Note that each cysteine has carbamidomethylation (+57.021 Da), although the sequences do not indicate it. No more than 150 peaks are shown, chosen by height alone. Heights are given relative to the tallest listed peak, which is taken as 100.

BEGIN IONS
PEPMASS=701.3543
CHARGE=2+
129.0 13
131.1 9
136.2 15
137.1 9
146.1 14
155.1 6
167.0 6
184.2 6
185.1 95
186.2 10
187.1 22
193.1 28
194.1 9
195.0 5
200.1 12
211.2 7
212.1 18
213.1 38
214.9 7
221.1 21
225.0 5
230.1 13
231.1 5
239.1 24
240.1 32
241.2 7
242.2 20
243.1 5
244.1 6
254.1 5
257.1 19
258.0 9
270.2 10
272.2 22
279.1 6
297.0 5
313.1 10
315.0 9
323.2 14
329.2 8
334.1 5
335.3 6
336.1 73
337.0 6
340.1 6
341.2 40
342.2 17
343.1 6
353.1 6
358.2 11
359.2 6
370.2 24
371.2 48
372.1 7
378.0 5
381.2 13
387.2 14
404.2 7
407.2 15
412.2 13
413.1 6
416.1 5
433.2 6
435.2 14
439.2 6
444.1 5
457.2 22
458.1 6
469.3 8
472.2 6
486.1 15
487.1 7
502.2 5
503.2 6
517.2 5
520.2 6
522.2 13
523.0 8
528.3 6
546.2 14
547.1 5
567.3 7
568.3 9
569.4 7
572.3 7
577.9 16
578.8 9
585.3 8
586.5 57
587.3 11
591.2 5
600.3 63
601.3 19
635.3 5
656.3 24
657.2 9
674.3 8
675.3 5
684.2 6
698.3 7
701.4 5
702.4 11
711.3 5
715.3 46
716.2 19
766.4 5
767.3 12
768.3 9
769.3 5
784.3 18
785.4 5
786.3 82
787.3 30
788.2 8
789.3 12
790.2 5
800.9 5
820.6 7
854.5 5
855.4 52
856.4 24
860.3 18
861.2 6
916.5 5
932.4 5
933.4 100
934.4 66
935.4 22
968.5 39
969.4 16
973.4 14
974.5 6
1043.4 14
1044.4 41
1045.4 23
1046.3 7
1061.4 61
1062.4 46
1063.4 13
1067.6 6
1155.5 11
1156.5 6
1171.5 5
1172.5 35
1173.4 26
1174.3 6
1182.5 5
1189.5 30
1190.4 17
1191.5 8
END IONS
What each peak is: 272.2 y2; 371.2 y3; 486.1 y4; 600.3 y5; 715.3 y6; 358.2 y6++; 786.3 y7; 933.4 y8; 1061.4 y9; 1189.5 y10; 213.1 b2; 341.2 b3; 469.3 b4; 916.5 b8; 167.0 y1-H2O; 254.1 y2-H2O; 698.3 y6-NH3; 1044.4 y9-NH3; 1171.5 y10-H2O; 323.2 b3-H2O; 784.3 b7-H2O; 313.1 a3; 185.1 y1 or a2; 372.1 y3 isotope; 601.3 y5 isotope; 716.2 y6 isotope; 787.3 y7 isotope; 934.4 y8 isotope; 1045.4 y9-NH3 isotope; 1062.4 y9 isotope; 1190.4 y10 isotope
ID: VLQQFADNDVSR(+10.01)
Conf.: 99%
Mods: a heavy SILAC label on R12; Molecular formula: C53[13C]6H94N14[15N]4O21; Cleavages seen: 9 of 11

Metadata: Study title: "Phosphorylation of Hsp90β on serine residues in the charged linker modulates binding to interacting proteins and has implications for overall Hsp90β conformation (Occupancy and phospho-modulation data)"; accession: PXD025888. The sample derives from Homo sapiens. The instrument used was Orbitrap Fusion. Fragment tolerance: 0.5 m/z.